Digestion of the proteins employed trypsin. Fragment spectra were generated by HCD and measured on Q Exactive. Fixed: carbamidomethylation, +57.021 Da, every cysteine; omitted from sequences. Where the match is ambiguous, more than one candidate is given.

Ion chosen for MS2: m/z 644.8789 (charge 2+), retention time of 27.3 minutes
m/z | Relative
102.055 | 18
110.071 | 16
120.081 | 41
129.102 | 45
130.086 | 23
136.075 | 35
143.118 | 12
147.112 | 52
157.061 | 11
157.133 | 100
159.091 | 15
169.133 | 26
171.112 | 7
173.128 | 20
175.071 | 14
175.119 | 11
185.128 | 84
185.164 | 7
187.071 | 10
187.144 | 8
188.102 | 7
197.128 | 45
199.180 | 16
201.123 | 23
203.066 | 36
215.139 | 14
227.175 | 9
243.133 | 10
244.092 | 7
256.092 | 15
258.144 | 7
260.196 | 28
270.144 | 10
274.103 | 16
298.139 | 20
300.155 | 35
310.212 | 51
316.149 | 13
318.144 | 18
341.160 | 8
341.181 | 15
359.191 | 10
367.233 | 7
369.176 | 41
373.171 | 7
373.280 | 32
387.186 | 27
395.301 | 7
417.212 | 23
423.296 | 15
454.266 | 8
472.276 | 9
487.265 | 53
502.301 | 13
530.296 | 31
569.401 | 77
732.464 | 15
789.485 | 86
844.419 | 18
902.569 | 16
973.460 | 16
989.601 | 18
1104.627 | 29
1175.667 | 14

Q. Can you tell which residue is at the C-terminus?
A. K = lysine.

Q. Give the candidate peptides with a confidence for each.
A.
* IADSIGYPVIIK	confident

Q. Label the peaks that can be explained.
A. y1 147.112; y2 260.196; y3 373.280; y5 569.401; y6 732.464; y7 789.485; y8 902.569; y9 989.601; y10 1104.627; y11 1175.667; b2 185.128; b3 300.155; b4 387.186; y1-H2O 129.102; y1-NH3 130.086; b4-H2O 369.176; a2 157.133; a4 359.191; int. IG-CO 143.118; int. PV-CO 169.133; int. IG 171.112; int. SI-CO 173.128; int. AD 187.071; int. PV 197.128; int. II-CO 199.180; int. SI 201.123; int. II 227.175; int. ADS-H2O 256.092; int. SIG 258.144; int. ADS 274.103; int. PVI 310.212; int. GYP 318.144; int. DSIG 373.171; int. GYPV 417.212; int. PVII 423.296; imm. Y 136.075
Another precursor seems to contribute: SDIEDELPGWK/2 at m/z 644.81, with b2 203.066; b3 316.149; y4 487.265; y7 844.419; y8 973.460